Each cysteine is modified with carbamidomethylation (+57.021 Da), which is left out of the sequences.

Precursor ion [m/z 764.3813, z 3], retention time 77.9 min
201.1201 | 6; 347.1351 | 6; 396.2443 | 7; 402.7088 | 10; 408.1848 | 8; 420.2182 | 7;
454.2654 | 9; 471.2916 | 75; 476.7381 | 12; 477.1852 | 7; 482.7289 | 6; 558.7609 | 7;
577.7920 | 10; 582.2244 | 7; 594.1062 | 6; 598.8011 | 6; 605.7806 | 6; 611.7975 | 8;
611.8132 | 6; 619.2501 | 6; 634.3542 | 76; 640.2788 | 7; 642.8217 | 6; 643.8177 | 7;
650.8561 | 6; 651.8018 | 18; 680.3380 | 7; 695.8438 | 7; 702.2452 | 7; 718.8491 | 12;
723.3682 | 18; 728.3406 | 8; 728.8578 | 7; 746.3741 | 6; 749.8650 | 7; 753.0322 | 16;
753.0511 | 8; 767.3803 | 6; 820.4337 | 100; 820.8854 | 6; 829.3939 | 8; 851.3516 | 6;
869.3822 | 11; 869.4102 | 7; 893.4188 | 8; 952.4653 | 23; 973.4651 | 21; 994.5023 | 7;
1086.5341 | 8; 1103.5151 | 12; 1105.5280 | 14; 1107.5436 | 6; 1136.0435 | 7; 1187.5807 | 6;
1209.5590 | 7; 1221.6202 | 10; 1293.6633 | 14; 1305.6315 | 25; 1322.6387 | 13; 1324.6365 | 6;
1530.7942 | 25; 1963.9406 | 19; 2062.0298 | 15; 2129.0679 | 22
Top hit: DLVLLHGMDASSTMWYPNIK - 90%
Mods: none
Mass error: +4.1 ppm
Share of listed intensity explained: 41%
Cleavages seen: 6 of 19
Stretches of unproven order: D1-V3, H6-D9, A10-M14, P17-K20
Identified fragments:
201.1201,a2
454.2654,y4-NH3
471.2916,y4
634.3542,y5
820.4337,y6
829.3939,b15++
869.3822,y15++
973.4651,y17-H2O++
994.5023,b9
1209.5590,y10-NH3
1322.6387,b13-H2O
1963.9406,y17

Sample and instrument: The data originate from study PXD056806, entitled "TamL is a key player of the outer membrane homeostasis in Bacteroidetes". The biological source of the sample is Flavobacterium johnsoniae. Sample details: medium: CYE medium. Digestion of the proteins employed trypsin. The instrument was timsTOF Pro.